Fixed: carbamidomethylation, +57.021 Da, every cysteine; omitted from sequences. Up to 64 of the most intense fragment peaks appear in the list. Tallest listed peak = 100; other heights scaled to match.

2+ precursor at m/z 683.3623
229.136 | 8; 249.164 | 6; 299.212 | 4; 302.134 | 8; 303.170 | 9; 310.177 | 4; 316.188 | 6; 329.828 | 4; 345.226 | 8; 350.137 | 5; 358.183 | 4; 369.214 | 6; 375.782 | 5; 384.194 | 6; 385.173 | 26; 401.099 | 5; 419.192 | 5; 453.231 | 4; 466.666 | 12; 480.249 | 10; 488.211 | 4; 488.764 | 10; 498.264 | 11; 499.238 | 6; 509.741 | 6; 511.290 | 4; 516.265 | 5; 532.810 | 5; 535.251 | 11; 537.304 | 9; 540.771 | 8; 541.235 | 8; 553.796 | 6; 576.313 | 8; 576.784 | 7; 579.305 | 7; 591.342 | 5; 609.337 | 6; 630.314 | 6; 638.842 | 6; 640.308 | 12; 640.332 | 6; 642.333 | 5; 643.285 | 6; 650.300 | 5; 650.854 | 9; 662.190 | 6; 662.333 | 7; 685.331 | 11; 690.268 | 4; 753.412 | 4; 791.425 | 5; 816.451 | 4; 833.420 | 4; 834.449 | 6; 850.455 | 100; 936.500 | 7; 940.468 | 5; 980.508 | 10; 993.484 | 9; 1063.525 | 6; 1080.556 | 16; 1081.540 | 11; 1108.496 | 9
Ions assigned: y6 at 640.308, y7 +I at 753.412, y8 +P at 850.455, y10 +TE at 1080.556, y10(2+) at 540.771, b5 at 516.265, y8-17 at 833.420, y10-17 at 1063.525, y12-18(2+) at 638.842, b4-18 at 369.214, b5-18 at 498.264, b10-17 at 980.508, internal TLT at 316.188
First choice: ATLTEPIVN[+0.9840]GHGR - 0.50; or none of these - 0.50

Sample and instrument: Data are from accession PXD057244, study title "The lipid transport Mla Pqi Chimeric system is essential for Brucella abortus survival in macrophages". In terms of species, the sample is from Brucella abortus. Conditions of this sample: material: cell lysate; extract: Strep-tag affinity pull-down of MpcA (MagStrep XT beads). Digestion enzyme: trypsin. The instrument in this experiment was timsTOF Pro.